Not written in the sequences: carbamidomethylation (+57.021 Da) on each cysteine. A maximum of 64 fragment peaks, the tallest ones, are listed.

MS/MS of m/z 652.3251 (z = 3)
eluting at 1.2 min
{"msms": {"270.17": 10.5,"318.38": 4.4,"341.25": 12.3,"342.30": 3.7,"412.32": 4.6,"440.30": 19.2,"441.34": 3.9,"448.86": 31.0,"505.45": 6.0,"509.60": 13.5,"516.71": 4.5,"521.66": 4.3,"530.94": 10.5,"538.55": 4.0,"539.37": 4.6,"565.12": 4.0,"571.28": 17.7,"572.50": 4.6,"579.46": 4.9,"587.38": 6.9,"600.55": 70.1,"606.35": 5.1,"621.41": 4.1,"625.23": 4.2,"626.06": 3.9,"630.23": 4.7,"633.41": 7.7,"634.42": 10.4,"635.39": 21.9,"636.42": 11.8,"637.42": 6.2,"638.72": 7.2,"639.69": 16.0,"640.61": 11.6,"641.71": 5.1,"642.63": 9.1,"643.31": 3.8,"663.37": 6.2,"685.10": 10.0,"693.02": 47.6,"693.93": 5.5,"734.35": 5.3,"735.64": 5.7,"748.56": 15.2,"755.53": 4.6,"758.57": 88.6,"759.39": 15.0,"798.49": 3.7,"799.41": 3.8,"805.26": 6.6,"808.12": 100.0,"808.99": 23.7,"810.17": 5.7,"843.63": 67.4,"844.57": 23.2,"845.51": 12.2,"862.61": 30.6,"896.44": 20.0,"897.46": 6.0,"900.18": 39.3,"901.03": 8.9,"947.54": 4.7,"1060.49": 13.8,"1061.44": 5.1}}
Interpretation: GVLAVMPDM(+15.99)DKFPYTVR
Reliability: 90%
Other contenders: GVLAVM(+15.99)PDMDKFPYTVR - 10%
Positional isomers that this scan does not fully resolve.
Modified residues: oxidation on M9; Molecular formula: C88H139N21O25S2; Precursor error: -8.1 ppm; Share of listed intensity explained: 54%; Cleavages seen: 6 of 16; Measured neutral mass: 1953.953 Da; Order not shown by the fragments: G1-V2, P7-F12, P13-R17
Peak assignments (top candidate): y5 635.39, y11^2 693.02, y12^2 758.57, y13^2 808.12, y14^2 843.63, y15^2 900.18, y15^3 600.55, b3 270.17, b4 341.25, b5 440.30, b6 571.28, a5 412.32, b5+i 441.34, y5+i 636.42

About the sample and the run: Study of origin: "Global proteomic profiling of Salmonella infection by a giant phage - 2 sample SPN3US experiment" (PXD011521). Cleavage enzyme: trypsin. The instrument in this experiment was LTQ Orbitrap Velos. The fragment scans are low resolution (about ±0.5 m/z).